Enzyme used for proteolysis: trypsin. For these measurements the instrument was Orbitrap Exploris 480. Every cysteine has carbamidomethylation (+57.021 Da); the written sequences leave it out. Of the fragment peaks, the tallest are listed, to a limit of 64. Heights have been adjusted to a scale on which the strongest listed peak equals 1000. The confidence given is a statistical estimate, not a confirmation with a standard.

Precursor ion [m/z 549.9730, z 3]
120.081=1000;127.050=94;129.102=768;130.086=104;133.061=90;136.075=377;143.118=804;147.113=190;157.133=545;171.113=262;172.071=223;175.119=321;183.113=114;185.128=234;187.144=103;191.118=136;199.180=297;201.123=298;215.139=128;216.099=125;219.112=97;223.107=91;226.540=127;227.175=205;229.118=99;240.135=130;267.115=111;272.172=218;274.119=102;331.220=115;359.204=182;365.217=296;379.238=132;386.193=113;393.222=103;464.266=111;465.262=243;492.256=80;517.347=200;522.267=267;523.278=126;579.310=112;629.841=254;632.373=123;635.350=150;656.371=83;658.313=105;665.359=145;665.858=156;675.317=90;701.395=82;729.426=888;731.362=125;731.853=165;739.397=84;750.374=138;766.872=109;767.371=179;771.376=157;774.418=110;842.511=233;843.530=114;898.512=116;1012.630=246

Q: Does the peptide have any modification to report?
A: None to report.

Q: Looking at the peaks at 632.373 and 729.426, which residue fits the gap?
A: A difference of 97.053 is observed; it matches proline (P), residue mass 97.053.

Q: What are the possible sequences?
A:
1) GLTNSYGIIPDKTLR 99%

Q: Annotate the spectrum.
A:
- y1 +R, 175.119
- y4 +KTL, 517.347
- y5 +D, 632.373
- y6 +P, 729.426
- y6(2+), 365.217
- y7 +I, 842.511
- y13(2+), 739.397
- b2 +GL, 171.113
- b7-18, 675.317
- a2, 143.118
- Y immonium, 136.075

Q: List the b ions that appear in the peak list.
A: b2.

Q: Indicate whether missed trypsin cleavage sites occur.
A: Missed sites: 1, after K12.

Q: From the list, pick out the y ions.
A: y1, y4, y5, y6, y7 and y13.

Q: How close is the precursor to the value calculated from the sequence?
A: Since the calculated m/z is 549.9737, the error works out to -1.2 ppm.